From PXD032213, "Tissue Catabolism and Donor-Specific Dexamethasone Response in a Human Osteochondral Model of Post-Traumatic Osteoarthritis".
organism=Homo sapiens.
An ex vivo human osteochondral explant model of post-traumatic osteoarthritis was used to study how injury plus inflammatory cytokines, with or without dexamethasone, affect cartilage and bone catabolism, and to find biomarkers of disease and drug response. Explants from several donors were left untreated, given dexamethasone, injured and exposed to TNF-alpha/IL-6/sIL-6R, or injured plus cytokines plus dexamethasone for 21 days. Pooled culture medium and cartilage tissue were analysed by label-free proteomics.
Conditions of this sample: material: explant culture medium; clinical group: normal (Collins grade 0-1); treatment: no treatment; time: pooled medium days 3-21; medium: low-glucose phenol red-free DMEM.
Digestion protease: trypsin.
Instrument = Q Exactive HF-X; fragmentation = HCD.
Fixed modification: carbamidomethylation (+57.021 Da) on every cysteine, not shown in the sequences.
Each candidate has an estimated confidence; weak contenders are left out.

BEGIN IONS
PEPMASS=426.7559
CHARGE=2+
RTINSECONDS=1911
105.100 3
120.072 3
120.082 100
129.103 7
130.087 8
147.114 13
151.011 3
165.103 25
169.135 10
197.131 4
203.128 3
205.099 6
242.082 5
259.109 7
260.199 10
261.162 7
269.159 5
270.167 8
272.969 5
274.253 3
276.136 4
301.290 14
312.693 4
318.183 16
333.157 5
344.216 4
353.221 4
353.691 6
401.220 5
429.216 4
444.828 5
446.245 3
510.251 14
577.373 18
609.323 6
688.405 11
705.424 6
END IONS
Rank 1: FQGFLIK
Reliability: very high, 99%
PTMs: none
Theoretical neutral mass: 851.4905 Da
Matched intensity: 60%
Taxon: Homo sapiens
Order not fixed by the main ion series: F4-L5
What each peak is: [(120.082, "imm. F"), (129.103, "y1-18"), (130.087, "y1-17"), (147.114, "y1"), (205.099, "internal GF"), (259.109, "b2-17"), (260.199, "y2"), (261.162, "internal FL"), (276.136, "b2"), (318.183, "internal GFL"), (333.157, "b3"), (353.221, "y6(2+)"), (446.245, "internal QGFL"), (577.373, "y5"), (688.405, "y6-17")]